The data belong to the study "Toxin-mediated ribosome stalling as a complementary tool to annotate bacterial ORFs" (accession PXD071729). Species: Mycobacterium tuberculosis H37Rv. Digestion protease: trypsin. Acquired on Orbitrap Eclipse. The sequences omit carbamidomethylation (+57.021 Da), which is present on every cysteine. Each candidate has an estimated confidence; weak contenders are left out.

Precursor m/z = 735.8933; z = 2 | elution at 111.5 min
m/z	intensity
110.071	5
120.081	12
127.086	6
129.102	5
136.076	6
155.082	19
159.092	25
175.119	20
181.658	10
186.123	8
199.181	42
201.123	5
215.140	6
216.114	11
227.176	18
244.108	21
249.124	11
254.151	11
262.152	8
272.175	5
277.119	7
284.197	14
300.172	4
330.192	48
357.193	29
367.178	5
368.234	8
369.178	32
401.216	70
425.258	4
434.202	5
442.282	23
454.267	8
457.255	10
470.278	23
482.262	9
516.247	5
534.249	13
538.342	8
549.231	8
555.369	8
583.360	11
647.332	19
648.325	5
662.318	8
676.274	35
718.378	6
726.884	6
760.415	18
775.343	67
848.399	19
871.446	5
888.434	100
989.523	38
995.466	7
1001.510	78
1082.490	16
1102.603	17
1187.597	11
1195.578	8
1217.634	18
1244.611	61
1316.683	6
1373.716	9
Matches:
  LLGWLLVCDPER (confidence 99%)
Molecular formula: C67H107N17O18S
Theoretical neutral mass: 1469.7701 Da
Mass error: +1.3 ppm
Share of listed intensity explained: 59%
Backbone bonds with an ion: 9 of 11
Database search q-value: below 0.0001
Protein match: HTH-type transcriptional regulator MmpR5 (mmpR5, I6Y8F7)
Location: 39-50
Marked peaks: y1 175.119; y3 401.216; y4 516.247; y5 676.274; y6 775.343; y7 888.434; y8 1001.510; y9 1187.597; y10 1244.611; b2 227.176; b3 284.197; b4 470.278; b5 583.360; a2 199.181; a4 442.282; a5 555.369; p-18(2+) 726.884; GW-28 internal 216.114; GW internal 244.108; WL-28 internal 272.175; WL internal 300.172; LGW internal 357.193; imm. W 159.092